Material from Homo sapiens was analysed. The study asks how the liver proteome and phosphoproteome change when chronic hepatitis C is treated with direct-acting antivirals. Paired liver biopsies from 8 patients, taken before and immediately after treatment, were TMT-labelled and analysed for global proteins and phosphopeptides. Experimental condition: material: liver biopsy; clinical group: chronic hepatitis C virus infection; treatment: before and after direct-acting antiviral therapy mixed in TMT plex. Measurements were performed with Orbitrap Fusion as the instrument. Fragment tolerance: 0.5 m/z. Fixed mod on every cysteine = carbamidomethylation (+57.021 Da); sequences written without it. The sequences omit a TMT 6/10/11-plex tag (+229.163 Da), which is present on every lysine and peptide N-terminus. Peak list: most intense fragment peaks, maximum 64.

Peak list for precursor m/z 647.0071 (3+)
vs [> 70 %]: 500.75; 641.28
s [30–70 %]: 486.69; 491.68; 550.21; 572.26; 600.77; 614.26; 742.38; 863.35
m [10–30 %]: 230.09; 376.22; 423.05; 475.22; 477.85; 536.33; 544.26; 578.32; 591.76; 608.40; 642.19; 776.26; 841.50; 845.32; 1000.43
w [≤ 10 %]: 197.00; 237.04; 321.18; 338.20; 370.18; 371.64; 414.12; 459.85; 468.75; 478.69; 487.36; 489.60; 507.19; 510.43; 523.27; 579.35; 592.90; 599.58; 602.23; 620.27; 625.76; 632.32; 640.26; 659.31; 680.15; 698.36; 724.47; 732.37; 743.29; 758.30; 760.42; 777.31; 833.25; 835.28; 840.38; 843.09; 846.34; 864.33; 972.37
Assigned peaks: 376.22 y1 +K | 475.22 y2 +V | 370.18 y4++ +PS[+79.9663] | 840.38 y5 +T | 507.19 b2 +YN | 578.32 b3 +A | 776.26 b5 +PT | 863.35 b6 +S | 1000.43 b7 +H | 500.75 b7++ | 600.77 b9++ +VT | 544.26 y3-H3PO4 | 321.18 y4-H3PO4++ | 742.38 y5-H3PO4 | 371.64 y5-H3PO4++ | 841.50 y6-H3PO4 | 632.32 y10-H3PO4++ | 758.30 b5-H2O | 845.32 b6-H2O | 423.05 b6-H2O++ | 491.68 b7-H2O++ | 591.76 b9-H2O++ | 550.21 a3 or b8++ | 614.26 precursor-H3PO4+++ | 579.35 b3 isotope | 743.29 y5-H3PO4 isotope | 777.31 b5 isotope | 864.33 b6 isotope
Candidates, best first:
* YNAPTSHVTPS[+79.9663]VK: 80%
* YNAPTSHVT[+79.9663]PSVK: 20%
Source protein: C-Jun-amino-terminal kinase-interacting protein 4 (SPAG9, O60271) | Precursor neutral mass: 1937.999 Da